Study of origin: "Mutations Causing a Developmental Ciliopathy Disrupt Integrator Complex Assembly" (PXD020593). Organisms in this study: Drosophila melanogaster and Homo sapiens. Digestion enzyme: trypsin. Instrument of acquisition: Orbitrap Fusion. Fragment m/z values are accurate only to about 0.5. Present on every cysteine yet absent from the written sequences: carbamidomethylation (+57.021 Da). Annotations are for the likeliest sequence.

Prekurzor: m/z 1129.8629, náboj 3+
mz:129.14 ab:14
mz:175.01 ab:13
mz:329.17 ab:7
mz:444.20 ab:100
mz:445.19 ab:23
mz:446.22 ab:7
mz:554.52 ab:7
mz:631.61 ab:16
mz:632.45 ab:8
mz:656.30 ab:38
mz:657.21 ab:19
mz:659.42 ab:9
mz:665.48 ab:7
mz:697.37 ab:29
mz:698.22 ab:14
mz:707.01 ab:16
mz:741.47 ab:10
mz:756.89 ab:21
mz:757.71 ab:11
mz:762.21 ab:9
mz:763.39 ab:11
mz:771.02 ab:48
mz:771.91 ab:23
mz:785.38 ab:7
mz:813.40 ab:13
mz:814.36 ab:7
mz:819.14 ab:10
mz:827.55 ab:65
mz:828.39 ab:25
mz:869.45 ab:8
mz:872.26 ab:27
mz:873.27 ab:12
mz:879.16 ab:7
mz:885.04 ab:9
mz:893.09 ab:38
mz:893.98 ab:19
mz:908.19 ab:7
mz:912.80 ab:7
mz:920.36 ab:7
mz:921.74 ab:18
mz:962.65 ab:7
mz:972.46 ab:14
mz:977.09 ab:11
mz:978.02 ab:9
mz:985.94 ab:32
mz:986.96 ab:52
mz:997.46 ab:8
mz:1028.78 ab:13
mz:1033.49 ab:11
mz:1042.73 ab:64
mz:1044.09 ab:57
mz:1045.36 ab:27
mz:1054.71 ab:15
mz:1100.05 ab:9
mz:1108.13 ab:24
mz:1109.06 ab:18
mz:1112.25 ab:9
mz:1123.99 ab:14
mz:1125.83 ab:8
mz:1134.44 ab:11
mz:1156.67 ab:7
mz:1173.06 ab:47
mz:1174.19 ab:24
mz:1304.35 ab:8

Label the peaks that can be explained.
ion	m/z
y1	175.01
y4	444.20
y6	656.30
y7	785.38
y8	872.26
y10	1044.09
y12	1304.35
b9	997.46
b10	1134.44
b11 2+	631.61
b13 2+	771.02
b14 2+	827.55
b15 2+	893.09
b16 2+	921.74
b17 2+	985.94
b18 2+	1042.73
b19 2+	1108.13
b17-H2O 2+	977.09
b18-H2O 2+	1033.49
b7 or b12 2+	697.37
y26 3+ or y9	986.96
b20 2+ or y11	1173.06
p-H2O 3+	1123.99
y4 isotope	445.19
y6 isotope	657.21
y8 isotope	873.27

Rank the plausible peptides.
KLSTLGPHYHQMFIMGELMEGDSEPDPTAR - confident, 99%

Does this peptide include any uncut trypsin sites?
Number missed: 1, directly after K1.